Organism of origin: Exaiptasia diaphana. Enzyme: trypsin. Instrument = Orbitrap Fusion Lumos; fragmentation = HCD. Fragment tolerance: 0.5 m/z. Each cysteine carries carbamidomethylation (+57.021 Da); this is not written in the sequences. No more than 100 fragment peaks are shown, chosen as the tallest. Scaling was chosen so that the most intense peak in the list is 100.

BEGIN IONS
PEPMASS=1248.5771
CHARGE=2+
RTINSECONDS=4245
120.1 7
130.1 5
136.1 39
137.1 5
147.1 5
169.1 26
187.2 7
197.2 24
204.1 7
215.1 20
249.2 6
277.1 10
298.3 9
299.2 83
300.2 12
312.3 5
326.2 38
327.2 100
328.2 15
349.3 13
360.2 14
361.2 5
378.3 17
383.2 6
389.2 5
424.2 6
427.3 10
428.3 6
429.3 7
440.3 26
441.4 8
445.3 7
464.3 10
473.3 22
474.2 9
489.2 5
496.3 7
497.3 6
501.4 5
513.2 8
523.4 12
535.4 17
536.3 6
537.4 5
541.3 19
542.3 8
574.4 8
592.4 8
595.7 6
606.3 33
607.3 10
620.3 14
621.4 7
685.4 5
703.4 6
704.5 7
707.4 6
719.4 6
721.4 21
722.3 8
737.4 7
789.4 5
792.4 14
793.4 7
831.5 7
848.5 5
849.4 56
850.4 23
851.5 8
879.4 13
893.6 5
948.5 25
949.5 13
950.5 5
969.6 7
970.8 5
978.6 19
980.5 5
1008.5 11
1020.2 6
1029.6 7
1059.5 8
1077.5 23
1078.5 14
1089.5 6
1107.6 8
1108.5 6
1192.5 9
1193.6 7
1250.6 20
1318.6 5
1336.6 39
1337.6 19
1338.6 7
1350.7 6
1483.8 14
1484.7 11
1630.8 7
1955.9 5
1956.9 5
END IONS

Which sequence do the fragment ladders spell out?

The precursor, m/z 1248.5771 with charge state 2+, has neutral mass 2495.140 Da.

y series from the C-terminal end, starting value H2O + H+ (19.018):
y1 147.1: +128.1 = K/Q
y3 349.3: +202.2 = a gap that fits A + M, or D + S, or T + T (order open)
y4 464.3: +115.0 = D
y5 535.4: +71.1 = A
y6 606.3: +70.9 = A
y7 721.4: +115.1 = D
y8 792.4: +71.0 = A
y9 849.4: +57.0 = G
y10 948.5: +99.1 = V
y11 1077.5: +129.0 = E
y12 1192.5: +115.0 = D
y14 1336.6: +144.1 = a gap that fits G + S (order open)
y15 1483.8: +147.2 = F
y16 1630.8: +147.0 = F
y? 1955.9: +325.1 = an unassigned stretch
Spacing between the final y ion and MH+: 540.2 = an unassigned stretch

b series | from N-terminus | start H+ (1.007):
b2 327.2: +326.2 = tentatively Y + Y
b3 440.3: +113.1 = L/I
b4 541.3: +101.0 = T
b6 737.4: +196.1 = a gap that fits P + V (order open)

Between the cleavages of b 737.4 and y 1630.8, by the precursor mass: 129.0 = E

Partial sequence: (326.2 Da)LT(196.1 Da)EFF(144.1 Da)DEVGADAAD(202.2 Da)(K/Q). Any L could be I.

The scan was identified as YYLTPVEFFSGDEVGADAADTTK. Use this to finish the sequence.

326.2 = YY (calculated 326.127)
196.1 = PV (calculated 196.121)
144.1 = SG (calculated 144.053)
202.2 = TT (calculated 202.095)
Peptide mass: 2495.138 Da (calculated).

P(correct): 0.99
Assignments: y1 = 147.1, y3 = 349.3, y4 = 464.3, y5 = 535.4, y6 = 606.3, y7 = 721.4, y8 = 792.4, y9 = 849.4, y10 = 948.5, y11 = 1077.5, y12 = 1192.5, y14 = 1336.6, y15 = 1483.8, y16 = 1630.8, y19 = 1955.9, y19++ = 978.6, b2 = 327.2, b3 = 440.3, b4 = 541.3, b6 = 737.4, y1-NH3 = 130.1, y7-H2O = 703.4, y9-H2O = 831.5, y11-H2O = 1059.5, y14-H2O = 1318.6, b4-H2O = 523.4, b5-H2O = 620.3, b6-H2O = 719.4, b7-H2O = 848.5, a2 = 299.2, a4 = 513.2, Imm-F = 120.1, b3 isotope = 441.4, y5 isotope = 536.3, b4 isotope = 542.3, y6 isotope = 607.3, y7 isotope = 722.3, y8 isotope = 793.4, y9 isotope = 850.4, y10 isotope = 949.5, y11 isotope = 1078.5, y12 isotope = 1193.6, y14 isotope = 1337.6, y15 isotope = 1484.7, y19 isotope = 1956.9